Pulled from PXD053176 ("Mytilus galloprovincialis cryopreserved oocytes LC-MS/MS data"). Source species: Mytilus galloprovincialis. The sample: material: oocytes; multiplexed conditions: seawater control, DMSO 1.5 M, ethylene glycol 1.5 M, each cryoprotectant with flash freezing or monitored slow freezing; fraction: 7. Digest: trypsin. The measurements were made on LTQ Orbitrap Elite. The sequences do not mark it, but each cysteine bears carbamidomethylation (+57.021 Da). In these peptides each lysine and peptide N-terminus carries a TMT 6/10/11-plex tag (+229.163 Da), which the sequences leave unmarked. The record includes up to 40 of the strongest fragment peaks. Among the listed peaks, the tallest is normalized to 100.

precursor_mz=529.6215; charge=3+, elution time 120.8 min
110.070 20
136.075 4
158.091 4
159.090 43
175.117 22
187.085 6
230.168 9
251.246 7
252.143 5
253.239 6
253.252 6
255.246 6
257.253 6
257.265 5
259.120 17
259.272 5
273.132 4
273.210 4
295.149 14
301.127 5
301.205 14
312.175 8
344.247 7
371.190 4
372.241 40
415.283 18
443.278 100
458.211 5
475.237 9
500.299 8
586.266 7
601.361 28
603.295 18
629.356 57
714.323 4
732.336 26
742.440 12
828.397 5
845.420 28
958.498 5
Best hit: AAAWILEQYHR [near certain, 99%]
Elemental formula: C71[13C]4H112N19[15N]O18 | Calculated mass: 1585.8568 Da | Intensity explained: 87% | Cleavages seen: 10 of 10 | Species: Mytilus galloprovincialis | Neutral mass: 1585.843 Da | Residues the ladder does not order: none
Annotated peaks: 110.070: immonium H | 136.075: immonium Y | 158.091: y1-NH3 | 159.090: immonium W | 175.117: y1 | 230.168: intact tag | 273.132: int(YH-CO) | 273.210: a1 | 295.149: y2-NH3 | 301.127: int(YH) | 301.205: b1 | 312.175: y2 | 344.247: a2 | 371.190: int(LEQ) | 372.241: b2 | 415.283: a3 | 443.278: b3 | 458.211: y3-NH3 | 475.237: y3 | 586.266: y4-NH3 | 601.361: a4 | 603.295: y4 | 629.356: b4 | 714.323: y5-H2O | 732.336: y5 | 742.440: b5 | 828.397: y6-NH3 | 845.420: y6 | 958.498: y7